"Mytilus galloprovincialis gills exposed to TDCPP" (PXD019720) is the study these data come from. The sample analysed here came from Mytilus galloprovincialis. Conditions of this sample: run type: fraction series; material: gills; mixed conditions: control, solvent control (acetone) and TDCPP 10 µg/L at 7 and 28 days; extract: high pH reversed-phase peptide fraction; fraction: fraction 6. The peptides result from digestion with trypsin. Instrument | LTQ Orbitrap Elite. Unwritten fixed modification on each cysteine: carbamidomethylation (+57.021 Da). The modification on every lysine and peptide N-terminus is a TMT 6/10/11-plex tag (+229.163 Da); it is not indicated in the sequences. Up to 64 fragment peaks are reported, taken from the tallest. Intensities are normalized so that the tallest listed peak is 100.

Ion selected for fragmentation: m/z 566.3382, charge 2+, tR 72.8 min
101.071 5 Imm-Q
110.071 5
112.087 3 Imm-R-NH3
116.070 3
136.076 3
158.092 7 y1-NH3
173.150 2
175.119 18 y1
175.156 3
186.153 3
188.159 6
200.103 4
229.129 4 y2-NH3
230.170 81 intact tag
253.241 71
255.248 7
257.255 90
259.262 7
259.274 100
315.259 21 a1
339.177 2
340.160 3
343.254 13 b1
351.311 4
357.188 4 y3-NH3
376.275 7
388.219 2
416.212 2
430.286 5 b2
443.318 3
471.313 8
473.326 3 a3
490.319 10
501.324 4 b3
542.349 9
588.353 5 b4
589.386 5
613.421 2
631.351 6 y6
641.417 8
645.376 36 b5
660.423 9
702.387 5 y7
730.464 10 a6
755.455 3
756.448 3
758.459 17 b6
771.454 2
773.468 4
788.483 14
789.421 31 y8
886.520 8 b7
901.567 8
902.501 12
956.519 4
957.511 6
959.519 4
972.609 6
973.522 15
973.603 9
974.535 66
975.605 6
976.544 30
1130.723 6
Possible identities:
* ISASGLQAR (prob. 0.99)
Chemical formula: C45[13C]4H87N14[15N]O15 | Theoretical neutral mass: 1130.6611 Da | Error: +0.7 ppm | Bonds covered: 8 of 8 | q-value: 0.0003 | Observed mass: 1130.662 Da | Residues whose order the peaks leave open: none